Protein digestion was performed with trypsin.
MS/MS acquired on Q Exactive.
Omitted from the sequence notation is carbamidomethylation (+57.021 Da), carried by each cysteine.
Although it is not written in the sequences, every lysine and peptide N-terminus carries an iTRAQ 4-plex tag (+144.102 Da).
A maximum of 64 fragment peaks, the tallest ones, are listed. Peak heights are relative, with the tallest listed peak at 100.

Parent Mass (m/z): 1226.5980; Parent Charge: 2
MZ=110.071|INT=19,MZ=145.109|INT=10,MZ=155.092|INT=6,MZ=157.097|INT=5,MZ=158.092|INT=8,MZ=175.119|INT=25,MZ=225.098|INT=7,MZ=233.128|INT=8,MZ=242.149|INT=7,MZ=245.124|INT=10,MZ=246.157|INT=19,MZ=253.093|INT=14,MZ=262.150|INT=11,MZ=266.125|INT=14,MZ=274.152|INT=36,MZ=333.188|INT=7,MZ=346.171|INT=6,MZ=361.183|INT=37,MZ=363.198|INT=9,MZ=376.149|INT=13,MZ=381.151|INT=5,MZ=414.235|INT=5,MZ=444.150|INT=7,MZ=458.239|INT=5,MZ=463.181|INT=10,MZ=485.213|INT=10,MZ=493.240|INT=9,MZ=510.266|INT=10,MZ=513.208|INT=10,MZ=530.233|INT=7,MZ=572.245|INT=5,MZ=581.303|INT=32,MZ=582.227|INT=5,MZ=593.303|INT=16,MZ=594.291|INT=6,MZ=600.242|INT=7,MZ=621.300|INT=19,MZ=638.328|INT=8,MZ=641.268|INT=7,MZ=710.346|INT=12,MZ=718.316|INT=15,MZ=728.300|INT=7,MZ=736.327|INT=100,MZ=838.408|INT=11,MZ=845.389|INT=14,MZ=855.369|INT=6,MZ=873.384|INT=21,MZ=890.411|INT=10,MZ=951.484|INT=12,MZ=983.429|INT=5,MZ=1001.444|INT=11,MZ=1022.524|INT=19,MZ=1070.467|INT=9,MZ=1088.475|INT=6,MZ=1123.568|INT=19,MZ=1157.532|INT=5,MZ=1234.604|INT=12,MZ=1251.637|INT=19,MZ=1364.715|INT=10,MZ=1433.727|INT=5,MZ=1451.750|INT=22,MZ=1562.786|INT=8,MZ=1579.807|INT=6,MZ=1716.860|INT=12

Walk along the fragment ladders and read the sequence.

The precursor at m/z 1226.5980 with charge 2+ has a neutral mass of 2451.181 Da.

The y-ion series, read from the C-terminus, with a start of 19.018 (water plus a proton):
y1 175.119: +156.101 = R
y2 262.150: +87.031 = S
y3 363.198: +101.048 = T
y4 510.266: +147.068 = F
y5 581.303: +71.037 = A
y6 710.346: +129.043 = E
y7 838.408: +128.062 = Q
y8 951.484: +113.076 = L/I
y9 1022.524: +71.040 = A
y10 1123.568: +101.044 = T
y11 1251.637: +128.069 = Q
y12 1364.715: +113.078 = L/I
y13 1451.750: +87.035 = S
y14 1579.807: +128.057 = Q
y15 1716.860: +137.053 = H
Remaining mass between the last y ion and MH+: 735.33 = residues left unassigned

b series, N-terminal residue first, counted from a proton (1.007):
b1 274.152: +273.145 = E with the terminal +144.10
b2 361.183: +87.031 = S
b3 458.239: +97.056 = P
b4 621.300: +163.061 = Y
b5 736.327: +115.027 = D
b6 873.384: +137.057 = H
b7 1001.444: +128.060 = Q
b8 1088.475: +87.031 = S

The sequence assigned to this spectrum is ESPYDHQSLQTALQEAFTSR, and its computed mass is 2451.179 Da. Caveat: nothing in these steps tells L from I.

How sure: near certain, 99%
Interpreted peaks: 736.327 b5; 361.183 b2; 274.152 b1; 581.303 y5; 175.119 y1; 1451.750 y13; 873.384 b6; 1022.524 y9; 1251.637 y11; 621.300 b4; 246.157 a1; 1123.568 y10; 110.071 H immonium; 593.303 a4; 718.316 b5-18; 845.389 a6; 253.093 int. DH; 266.125 int. HQ; 376.149 int. PYD; 710.346 y6; 951.484 y8; 1716.860 y15; 1234.604 y11-17; 262.150 y2; 838.408 y7; 1001.444 b7; 510.266 y4; 1364.715 y12; 145.109 whole tag; 245.124 y2-17; 513.208 int. PYDH; 463.181 int. SPYD; 363.198 y3; 493.240 y4-17; 1070.467 b8-18; 158.092 y1-17; 1562.786 y14-17; 242.149 int. LQ; 641.268 int. PYDHQ; 333.188 a2; 225.098 int. DH-28; 728.300 int. PYDHQS; 855.369 b6-18; 1579.807 y14; 346.171 y3-17; 1088.475 b8; 414.235 int. LQTA; 1433.727 y13-18; 381.151 int. DHQ; 983.429 b7-18; 458.239 b3